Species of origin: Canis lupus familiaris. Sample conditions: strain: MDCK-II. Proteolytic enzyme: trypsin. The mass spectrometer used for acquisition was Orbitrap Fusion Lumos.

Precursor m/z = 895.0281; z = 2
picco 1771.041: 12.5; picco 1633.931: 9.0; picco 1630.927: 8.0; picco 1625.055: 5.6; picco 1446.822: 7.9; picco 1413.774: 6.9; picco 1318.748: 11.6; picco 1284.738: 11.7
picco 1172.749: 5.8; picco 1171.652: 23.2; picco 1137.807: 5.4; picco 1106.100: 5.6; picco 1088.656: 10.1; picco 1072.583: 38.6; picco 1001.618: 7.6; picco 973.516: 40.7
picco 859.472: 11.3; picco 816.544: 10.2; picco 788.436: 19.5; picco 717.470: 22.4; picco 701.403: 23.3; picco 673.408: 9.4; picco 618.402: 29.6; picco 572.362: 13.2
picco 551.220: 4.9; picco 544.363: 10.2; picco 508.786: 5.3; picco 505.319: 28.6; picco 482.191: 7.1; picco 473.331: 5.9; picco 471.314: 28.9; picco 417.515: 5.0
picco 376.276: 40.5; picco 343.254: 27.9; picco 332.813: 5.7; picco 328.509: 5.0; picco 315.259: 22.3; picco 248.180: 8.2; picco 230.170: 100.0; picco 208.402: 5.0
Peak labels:
* 376.276 = y1+ +K(tmt)
* 505.319 = y2+ +E
* 618.402 = y3+ +L
* 717.470 = y4+ +V
* 816.544 = y5+ +V
* 1001.618 = y7+ +AN
* 1088.656 = y8+ +S
* 1318.748 = y10+ +TE
* 343.254 = b1+ +(tmt)-I
* 471.314 = b2+ +Q
* 572.362 = b3+ +T
* 701.403 = b4+ +E
* 788.436 = b5+ +S
* 859.472 = b6+ +A
* 973.516 = b7+ +N
* 1072.583 = b8+ +V
* 1171.652 = b9+ +V
* 1284.738 = b10+ +L
* 1413.774 = b11+ +E
* 315.259 = a1+
* 544.363 = a3+
* 673.408 = a4+
* 230.170 = whole tag
Best hit: (tmt)-IQTESANVVLEK(tmt)
Confidence in the match: confident
Molecular formula: C73[13C]8H139N17[15N]2O25
Monoisotopic mass: 1788.0399 Da
Error: +1.0 ppm
Bonds covered: 11 of 11
Protein's organism: Canis lupus
Order not fixed by the main ion series: none